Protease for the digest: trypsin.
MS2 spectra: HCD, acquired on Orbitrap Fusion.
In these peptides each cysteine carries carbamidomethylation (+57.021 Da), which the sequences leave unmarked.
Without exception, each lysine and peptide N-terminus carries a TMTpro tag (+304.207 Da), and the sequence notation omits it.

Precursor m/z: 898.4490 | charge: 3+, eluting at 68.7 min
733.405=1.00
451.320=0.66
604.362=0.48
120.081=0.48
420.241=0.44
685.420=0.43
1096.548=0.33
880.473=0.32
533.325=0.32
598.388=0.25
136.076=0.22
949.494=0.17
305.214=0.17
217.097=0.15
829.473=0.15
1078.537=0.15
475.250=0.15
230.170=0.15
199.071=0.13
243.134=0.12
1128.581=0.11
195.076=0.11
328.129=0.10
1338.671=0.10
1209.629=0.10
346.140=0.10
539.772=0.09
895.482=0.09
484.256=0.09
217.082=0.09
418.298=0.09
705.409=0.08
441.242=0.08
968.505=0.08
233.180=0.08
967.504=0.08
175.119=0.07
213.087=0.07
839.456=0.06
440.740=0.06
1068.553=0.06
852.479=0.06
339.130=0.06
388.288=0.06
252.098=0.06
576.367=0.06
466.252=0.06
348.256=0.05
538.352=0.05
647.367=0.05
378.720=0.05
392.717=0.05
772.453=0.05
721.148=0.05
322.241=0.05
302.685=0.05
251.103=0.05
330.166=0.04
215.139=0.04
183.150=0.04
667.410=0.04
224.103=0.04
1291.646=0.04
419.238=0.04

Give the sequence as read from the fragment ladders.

Since the precursor at m/z 898.4490 has charge 3+, its neutral mass is 2692.325 Da.

The y series is read from the C-terminus and starts from water plus a proton (19.018):
y1 451.320: +432.302 = K(+304.21)
y2 598.388: +147.068 = F
y3 685.420: +87.032 = S
y4 772.453: +87.033 = S
y5 829.473: +57.020 = G
MH+ exceeds the last y ion by 1863.86, corresponding to a stretch that the mass alone does not identify

The b ions, taken from the N-terminus, build up from a proton (1.007):
b1 420.241: +419.234 = D with the terminal +304.21
b2 533.325: +113.084 = L/I
b3 604.362: +71.037 = A
b4 733.405: +129.043 = E
b5 880.473: +147.068 = F
b6 967.504: +87.031 = S
b7 1096.548: +129.044 = E
b8 1209.629: +113.081 = L/I
b9 1338.671: +129.042 = E

Between the cleavages of b 1338.671 and y 829.473, by the precursor mass: 526.20 = a stretch that the mass alone does not identify

So far the sequence reads DLAEFSELE{526.20}GSSFK, with masses in place of the unread parts. L stands for leucine or isoleucine, which have the same mass.

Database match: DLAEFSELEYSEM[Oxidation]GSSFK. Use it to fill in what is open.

526.20: YSEM[Oxidation], 526.173 by calculation
Peptide mass: 2692.308 Da (calculated).

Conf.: probable
Identified fragments: y1 451.32, y2 598.39, y3 685.42, y4 772.45, y5 829.47, b1 420.24, b2 533.33, b3 604.36, b4 733.41, b5 880.47, b6 967.50, b7 1096.55, b8 1209.63, b9 1338.67, y3-H2O 667.41, y8-CH4SO 1128.58, y9-CH4SO 1291.65, b6-H2O 949.49, b7-H2O 1078.54, a3 576.37, a4 705.41, a5 852.48, a7 1068.55, internal-SE-H2O 199.07, internal-EL-CO 215.14, internal-SE 217.08, internal-EL 243.13, internal-YS 251.10, internal-SEL 330.17, immonium F 120.08, immonium Y 136.08, cleaved tag 305.21, b6 isotope 968.51